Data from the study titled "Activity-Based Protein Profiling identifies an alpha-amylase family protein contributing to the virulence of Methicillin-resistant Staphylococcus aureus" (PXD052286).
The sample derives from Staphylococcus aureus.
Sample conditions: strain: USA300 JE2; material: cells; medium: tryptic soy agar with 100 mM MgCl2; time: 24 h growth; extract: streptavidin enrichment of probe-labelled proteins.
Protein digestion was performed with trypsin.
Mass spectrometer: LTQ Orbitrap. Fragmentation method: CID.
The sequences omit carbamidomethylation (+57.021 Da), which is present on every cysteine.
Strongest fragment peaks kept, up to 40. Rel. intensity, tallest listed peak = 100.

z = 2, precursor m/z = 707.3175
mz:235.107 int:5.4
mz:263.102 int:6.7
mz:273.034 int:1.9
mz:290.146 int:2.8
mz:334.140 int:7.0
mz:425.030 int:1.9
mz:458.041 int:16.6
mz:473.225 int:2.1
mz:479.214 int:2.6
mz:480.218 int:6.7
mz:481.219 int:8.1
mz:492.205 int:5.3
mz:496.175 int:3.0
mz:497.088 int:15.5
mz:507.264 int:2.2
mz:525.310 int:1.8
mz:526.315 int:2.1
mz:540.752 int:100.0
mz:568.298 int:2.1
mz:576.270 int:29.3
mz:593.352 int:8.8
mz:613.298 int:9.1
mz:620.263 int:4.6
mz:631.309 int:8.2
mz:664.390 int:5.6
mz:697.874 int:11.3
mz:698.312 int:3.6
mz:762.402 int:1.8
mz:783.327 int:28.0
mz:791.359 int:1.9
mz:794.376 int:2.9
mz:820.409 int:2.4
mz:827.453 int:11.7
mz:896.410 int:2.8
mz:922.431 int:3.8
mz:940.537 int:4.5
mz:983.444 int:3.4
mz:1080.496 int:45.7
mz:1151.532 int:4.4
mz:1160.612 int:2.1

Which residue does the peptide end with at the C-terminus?
The residue is arginine (R).

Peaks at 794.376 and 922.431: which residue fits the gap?
Observed difference: 128.055. Matching residue: glutamine (Q). Residue mass: 128.059.

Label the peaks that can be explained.
290.146 → y2
492.205 → y4
620.263 → y5
783.327 → y6
896.410 → y7
983.444 → y8
1080.496 → y9
540.752 → y9++
1151.532 → y10
576.270 → y10++
263.102 → b2
334.140 → b3
631.309 → b6
794.376 → b7
922.431 → b8
613.298 → b6-H2O
235.107 → a2
698.312 → parent-H2O++

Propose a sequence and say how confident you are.
DFAPSIYQSDDR [99%]

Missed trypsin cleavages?
No.